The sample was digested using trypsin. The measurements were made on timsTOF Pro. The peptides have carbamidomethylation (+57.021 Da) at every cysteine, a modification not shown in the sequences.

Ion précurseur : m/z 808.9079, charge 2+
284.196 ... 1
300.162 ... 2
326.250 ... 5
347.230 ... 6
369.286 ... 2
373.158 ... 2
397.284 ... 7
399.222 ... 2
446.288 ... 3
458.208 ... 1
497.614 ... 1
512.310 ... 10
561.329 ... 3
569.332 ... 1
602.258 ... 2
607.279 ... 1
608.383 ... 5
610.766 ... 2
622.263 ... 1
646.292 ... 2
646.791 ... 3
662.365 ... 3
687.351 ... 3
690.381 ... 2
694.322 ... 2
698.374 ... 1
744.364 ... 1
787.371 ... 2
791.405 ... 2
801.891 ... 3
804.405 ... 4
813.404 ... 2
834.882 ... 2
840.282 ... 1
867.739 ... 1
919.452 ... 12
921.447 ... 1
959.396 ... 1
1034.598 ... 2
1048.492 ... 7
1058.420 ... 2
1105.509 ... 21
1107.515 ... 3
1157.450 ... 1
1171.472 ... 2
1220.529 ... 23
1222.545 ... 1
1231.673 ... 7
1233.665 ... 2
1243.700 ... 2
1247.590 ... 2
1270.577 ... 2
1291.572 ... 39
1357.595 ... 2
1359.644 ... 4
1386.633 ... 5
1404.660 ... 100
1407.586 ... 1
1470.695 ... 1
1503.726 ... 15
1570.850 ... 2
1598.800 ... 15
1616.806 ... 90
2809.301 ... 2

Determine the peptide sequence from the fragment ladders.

From precursor m/z 808.9079 and charge 2+, the neutral mass comes to 1615.801 Da.

y ions in order from the C-terminus, measured from water plus a proton (19.018):
y(n) 347.230: +328.212 = an unread stretch
y(n) 561.329: +214.099 = a gap that fits D + V (order open)
y(n) 690.381: +129.052 = E
y(n) 804.405: +114.024 = N
y(n) 1048.492: +244.087 = a gap that fits D + E, or M(+15.99) + P (order open)
y(n) 1105.509: +57.017 = G
y(n) 1220.529: +115.020 = D
y(n) 1291.572: +71.043 = A
y(n) 1404.660: +113.088 = L/I
y(n) 1503.726: +99.066 = V
Gap from the last y ion to MH+: 113.08 = L/I

Take a proton (1.007) as the start and read the b series from the N-terminus:
b(n) 326.250: +325.243 = an unread stretch
b(n) 397.284: +71.034 = A
b(n) 512.310: +115.026 = D
b(n) 569.332: +57.022 = G
b(n) 698.374: +129.042 = E
b(n) 813.404: +115.030 = D
b(n) 1270.577: +457.173 = an unread stretch
b(n) 1357.595: +87.018 = S
b(n) 1470.695: +113.100 = L/I
Last b -> MH+ - H2O (whole peptide): 128.10 = K

Combined: LVLADGEDNE[gap 214.099]SLK. These steps give only the mass of each gap. L stands for leucine or isoleucine, which have the same mass.

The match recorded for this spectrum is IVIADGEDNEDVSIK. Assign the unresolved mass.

214.099: DV, 214.095 by calculation
The peptide's calculated mass is 1615.794 Da.

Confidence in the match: firm, 99%
Matched peaks: 347.230: y3, 561.329: y5, 690.381: y6, 804.405: y7, 919.452: y8, 1048.492: y9, 1105.509: y10, 1220.529: y11, 610.766: y11++, 1291.572: y12, 646.292: y12++, 1404.660: y13, 1503.726: y14, 326.250: b3, 397.284: b4, 512.310: b5, 569.332: b6, 698.374: b7, 813.404: b8, 1270.577: b12, 1357.595: b13, 1470.695: b14, 602.258: y11-NH3++, 1386.633: y13-H2O, 694.322: y13-NH3++, 369.286: a4, 1616.806: parent, 284.196: internal VIA